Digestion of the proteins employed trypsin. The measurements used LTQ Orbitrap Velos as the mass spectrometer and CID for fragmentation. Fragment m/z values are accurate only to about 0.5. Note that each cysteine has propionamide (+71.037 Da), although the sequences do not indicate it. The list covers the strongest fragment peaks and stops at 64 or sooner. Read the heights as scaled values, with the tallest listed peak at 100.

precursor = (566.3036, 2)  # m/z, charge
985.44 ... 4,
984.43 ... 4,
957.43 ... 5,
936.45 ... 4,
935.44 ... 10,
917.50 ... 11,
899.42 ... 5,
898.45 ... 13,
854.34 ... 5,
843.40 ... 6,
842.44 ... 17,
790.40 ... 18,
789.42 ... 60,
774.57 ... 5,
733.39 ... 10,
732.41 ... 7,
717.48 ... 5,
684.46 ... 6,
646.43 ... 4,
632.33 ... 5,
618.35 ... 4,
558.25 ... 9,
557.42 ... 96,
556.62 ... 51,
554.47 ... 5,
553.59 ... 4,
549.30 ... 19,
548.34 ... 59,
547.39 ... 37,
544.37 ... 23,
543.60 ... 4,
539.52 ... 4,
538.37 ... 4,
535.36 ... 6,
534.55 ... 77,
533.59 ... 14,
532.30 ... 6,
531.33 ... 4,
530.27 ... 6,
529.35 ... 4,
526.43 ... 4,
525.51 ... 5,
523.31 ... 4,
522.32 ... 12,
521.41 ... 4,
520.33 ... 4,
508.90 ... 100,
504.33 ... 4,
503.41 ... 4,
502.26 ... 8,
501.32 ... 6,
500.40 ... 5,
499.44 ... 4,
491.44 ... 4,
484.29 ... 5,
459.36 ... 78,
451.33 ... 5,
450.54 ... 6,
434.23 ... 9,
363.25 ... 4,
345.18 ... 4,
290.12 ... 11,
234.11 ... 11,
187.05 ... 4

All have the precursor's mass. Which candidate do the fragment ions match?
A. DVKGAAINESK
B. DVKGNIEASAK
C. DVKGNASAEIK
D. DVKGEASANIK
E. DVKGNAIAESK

E (DVKGNAIAESK). The number of matched b and y ions is 9 for A, 7 for B, 8 for C, 8 for D and 12 for E.

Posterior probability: 99%
Annotation:
187.05: a(2)
234.11: y(2)
345.18: y(3)-H2O
363.25: y(3)
434.23: y(4)
459.36: y(9)(2+)
508.90: y(10)(2+)
529.35: y(5)-H2O
530.27: y(5)-NH3
547.39: y(5)
557.42: prec-H2O(2+)
618.35: y(6)
732.41: y(7)
789.42: y(8)
790.40: y(8) M+1
898.45: b(9)
917.50: y(9)